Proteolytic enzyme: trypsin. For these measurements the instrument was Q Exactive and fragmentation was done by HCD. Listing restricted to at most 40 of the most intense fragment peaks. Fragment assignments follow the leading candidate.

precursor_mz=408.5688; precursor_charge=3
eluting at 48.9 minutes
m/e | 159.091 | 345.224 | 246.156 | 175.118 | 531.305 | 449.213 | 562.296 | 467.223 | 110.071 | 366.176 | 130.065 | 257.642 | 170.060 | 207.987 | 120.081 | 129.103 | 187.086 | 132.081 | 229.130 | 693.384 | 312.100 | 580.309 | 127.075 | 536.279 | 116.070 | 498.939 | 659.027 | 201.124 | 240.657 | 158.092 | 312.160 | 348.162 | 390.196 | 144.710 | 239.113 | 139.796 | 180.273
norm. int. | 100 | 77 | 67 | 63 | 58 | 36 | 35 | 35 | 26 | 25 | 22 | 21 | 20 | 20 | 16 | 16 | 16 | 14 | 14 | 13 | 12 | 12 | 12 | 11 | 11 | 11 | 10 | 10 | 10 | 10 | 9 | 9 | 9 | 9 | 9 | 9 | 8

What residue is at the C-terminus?
It is arginine (R).

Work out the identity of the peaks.
110.071 = imm. H, 158.092 = y1-NH3, 159.091 = imm. W, 175.118 = y1, 201.124 = a2, 229.130 = y2-NH3, 239.113 = internal HT, 246.156 = y2, 257.642 = y4-NH3^2+, 345.224 = y3, 348.162 = b3-H2O, 366.176 = b3, 449.213 = b4-H2O, 467.223 = b4, 531.305 = y4, 562.296 = b5-H2O, 580.309 = b5, 693.384 = b6

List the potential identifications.
1) DIHTLLWVAR (prob. 99%)

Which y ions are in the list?
y1, y2, y3 and y4.

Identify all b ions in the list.
b3, b4, b5 and b6.

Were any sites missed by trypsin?
None present.

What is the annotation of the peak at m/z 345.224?
The peak at m/z 345.224 is y3: the last 3 residues (VAR), charge 1+.